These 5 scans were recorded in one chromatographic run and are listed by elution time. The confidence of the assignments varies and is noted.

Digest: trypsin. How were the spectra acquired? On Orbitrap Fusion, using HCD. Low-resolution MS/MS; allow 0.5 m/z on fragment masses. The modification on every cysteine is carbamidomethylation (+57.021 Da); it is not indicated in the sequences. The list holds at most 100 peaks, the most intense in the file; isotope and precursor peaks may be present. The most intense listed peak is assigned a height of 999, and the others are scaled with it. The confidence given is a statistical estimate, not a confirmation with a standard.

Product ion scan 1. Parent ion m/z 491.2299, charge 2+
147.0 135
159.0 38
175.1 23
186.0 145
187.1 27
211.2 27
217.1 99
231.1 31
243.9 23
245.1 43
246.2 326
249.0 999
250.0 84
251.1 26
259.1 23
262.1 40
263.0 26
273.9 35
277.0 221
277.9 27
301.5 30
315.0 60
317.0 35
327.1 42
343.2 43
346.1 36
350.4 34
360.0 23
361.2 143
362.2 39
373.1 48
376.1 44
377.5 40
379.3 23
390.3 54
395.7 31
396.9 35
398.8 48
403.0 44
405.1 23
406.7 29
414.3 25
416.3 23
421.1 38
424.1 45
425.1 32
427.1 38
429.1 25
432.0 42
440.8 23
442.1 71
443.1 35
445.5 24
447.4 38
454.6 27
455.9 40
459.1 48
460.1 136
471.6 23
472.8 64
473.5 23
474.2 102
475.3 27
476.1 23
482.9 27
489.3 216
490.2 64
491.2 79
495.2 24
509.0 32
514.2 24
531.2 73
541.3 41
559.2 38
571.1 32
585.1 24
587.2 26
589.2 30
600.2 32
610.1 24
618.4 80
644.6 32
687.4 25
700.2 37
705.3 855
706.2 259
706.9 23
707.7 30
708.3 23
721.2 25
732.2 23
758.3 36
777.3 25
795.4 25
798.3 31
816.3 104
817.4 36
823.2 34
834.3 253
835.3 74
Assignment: FEVSEENK (80%); anything else (20%)
Fragment matches:
y1 147.0
a2 249.0
b2-H2O 259.1
b2 277.0
y3-NH3 373.1
b3 376.1
y5-NH3 589.2
y6 705.3
y6+i 706.2
b6 721.2
y7-H2O 816.3
y7 834.3

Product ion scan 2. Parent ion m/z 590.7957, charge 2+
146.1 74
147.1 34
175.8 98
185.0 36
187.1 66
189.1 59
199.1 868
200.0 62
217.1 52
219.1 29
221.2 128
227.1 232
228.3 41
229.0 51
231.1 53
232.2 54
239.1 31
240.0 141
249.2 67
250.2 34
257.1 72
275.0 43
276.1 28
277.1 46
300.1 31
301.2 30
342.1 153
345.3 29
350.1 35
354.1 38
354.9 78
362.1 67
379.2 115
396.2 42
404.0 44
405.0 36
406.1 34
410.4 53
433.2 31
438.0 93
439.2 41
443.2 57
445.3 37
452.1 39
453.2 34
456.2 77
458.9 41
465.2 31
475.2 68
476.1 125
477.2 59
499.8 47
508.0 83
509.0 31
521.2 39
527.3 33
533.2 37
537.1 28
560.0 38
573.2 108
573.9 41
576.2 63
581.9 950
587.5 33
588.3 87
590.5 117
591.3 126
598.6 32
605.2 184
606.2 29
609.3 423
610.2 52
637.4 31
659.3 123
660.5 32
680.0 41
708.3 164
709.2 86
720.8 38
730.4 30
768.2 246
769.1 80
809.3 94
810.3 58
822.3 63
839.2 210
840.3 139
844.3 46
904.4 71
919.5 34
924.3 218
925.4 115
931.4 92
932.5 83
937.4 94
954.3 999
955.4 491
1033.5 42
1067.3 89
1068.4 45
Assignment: no reliable match

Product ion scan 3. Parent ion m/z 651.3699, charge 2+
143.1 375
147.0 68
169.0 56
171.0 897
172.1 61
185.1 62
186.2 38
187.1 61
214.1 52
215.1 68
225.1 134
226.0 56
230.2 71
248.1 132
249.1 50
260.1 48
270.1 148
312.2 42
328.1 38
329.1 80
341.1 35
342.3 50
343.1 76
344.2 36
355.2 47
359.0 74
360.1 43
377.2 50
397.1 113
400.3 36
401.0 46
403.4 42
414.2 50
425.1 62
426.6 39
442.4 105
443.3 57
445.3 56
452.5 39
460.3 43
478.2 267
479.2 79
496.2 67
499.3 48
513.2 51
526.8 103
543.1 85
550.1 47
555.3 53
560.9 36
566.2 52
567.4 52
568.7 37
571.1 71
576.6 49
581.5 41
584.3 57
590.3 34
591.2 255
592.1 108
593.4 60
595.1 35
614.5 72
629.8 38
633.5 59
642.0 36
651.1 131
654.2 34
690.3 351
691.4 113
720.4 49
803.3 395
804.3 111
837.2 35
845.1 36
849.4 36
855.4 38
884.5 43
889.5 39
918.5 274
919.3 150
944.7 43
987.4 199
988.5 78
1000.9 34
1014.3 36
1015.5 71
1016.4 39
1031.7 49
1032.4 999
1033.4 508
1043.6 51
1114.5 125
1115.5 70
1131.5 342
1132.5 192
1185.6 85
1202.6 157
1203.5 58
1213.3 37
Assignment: VAVQEVISSLEK (45%); VNEAVESLLSLK (30%); anything else (25%)
Fragment matches (best match):
a2 143.1
y1 147.0
b2 171.0
b3 270.1
y9-H2O 1014.3
y9-NH3 1015.5
y9-NH3+i 1016.4
y9 1032.4
y9+i 1033.4
y10-NH3 1114.5
y10-NH3+i 1115.5
y10 1131.5
y10+i 1132.5
y11-NH3 1185.6
y11 1202.6
y11+i 1203.5

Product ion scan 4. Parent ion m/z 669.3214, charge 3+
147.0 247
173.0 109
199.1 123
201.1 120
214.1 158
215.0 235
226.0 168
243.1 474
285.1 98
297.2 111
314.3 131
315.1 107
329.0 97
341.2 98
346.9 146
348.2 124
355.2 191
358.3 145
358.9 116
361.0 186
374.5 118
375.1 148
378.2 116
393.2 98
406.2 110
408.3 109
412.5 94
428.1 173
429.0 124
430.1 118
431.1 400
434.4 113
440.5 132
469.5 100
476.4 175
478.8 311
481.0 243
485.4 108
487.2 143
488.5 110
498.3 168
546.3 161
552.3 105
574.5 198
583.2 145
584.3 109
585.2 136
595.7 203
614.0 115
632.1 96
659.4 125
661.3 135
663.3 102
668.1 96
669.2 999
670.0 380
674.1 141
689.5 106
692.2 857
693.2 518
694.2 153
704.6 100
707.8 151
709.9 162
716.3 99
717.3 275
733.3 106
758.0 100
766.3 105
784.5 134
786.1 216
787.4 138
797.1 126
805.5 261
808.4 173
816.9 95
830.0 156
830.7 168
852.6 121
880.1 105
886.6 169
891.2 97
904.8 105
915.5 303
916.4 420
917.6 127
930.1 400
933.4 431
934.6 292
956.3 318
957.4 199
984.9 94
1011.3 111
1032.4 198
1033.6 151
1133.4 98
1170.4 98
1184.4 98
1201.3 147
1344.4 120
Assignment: no confident match

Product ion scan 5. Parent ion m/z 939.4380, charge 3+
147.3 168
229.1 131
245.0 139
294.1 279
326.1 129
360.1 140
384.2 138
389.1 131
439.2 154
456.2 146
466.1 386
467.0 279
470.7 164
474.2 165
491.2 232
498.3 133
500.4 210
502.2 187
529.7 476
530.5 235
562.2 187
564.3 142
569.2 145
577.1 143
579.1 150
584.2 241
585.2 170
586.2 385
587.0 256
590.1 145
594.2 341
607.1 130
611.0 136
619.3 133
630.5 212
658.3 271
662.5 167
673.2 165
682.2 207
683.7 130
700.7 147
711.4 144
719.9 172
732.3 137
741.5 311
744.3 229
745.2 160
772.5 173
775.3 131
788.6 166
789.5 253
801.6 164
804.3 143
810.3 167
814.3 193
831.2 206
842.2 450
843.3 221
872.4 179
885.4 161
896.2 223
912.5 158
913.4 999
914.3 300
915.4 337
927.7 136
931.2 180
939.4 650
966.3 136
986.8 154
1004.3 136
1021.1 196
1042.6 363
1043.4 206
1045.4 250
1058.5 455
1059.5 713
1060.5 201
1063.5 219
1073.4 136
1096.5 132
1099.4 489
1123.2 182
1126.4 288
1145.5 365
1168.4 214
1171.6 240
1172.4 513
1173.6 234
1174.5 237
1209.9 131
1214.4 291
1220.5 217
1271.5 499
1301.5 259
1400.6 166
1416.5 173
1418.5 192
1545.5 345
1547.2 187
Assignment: [Acetyl]-ASGPNMM[Oxidation]APICLVENNNEQLSVNQK (65%); [Acetyl]-ASGPNM[Oxidation]MAPICLVENNNEQLSVNQK (20%); anything else (15%)
Fragment matches (best match):
y1 147.3
y3 389.1
b9 915.4
y9 1059.5
y9+i 1060.5
y20(2+) 1174.5
b23(2+) 1271.5
b12 1301.5
b13 1400.6
y12 1416.5